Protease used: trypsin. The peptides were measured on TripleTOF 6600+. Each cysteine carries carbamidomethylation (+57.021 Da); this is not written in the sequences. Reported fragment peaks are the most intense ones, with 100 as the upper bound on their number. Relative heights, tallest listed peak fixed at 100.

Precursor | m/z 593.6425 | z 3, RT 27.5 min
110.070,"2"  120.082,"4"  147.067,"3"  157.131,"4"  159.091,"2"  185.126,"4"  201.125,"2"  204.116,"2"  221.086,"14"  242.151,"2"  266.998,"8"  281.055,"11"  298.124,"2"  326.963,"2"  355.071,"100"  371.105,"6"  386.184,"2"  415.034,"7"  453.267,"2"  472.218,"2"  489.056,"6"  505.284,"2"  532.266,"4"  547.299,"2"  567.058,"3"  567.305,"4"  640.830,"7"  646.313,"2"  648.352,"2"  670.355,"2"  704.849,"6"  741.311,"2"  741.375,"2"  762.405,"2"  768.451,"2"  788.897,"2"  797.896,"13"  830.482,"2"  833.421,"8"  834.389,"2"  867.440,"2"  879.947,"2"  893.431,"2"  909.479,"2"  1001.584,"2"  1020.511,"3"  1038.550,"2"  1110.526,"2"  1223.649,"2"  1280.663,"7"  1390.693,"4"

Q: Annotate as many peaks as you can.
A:
mz,ion
505.28,y4
762.41,y6
1020.51,y8
567.31,y9++
1280.66,y10
640.83,y10++
704.85,y11++
797.90,y12++
532.27,y12+++
833.42,y13++
185.13,b2
1390.69,y11-H2O
788.90,y12-H2O++
157.13,a2
386.18,internal-AWQ
120.08,imm(F)
159.09,imm(W)

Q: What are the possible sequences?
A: LAWQFLEEEKPNFK (prob. 0.99)